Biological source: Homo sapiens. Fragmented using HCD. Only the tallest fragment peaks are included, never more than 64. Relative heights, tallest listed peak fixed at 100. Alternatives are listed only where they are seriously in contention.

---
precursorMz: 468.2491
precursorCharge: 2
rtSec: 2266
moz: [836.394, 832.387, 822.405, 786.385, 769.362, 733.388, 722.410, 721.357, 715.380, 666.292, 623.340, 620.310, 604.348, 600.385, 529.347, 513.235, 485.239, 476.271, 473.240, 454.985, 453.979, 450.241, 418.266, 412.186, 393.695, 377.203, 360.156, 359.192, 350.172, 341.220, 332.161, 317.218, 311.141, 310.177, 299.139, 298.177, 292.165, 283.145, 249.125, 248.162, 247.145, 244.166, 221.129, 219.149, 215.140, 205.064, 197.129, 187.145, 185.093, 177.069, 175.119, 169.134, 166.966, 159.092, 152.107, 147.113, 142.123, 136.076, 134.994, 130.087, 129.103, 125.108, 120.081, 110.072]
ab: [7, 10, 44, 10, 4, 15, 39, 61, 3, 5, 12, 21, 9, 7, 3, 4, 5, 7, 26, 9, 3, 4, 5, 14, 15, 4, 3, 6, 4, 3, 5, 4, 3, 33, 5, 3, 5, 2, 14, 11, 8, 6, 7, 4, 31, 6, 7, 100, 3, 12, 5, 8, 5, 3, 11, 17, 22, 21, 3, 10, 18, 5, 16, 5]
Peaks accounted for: 120.08 = imm(F), 129.10 = y1-H2O, 130.09 = y1-NH3, 136.08 = imm(Y), 147.11 = y1, 187.15 = a2, 197.13 = b2-H2O, 215.14 = b2, 221.13 = internal TF-CO, 249.13 = internal TF, 283.15 = internal FY-CO, 292.17 = y2-H2O, 298.18 = b3-H2O, 310.18 = y2, 311.14 = internal FY, 332.16 = internal TTF-H2O, 350.17 = internal TTF, 412.19 = internal TFY, 473.24 = y3, 513.24 = internal TTFY, 620.31 = y4, 721.36 = y5, 822.41 = y6
Best hit: LTTFYYK
Probability correct: 99%
Error: +3.9 ppm; Matched intensity: 60%; Cleavages seen: 6 of 6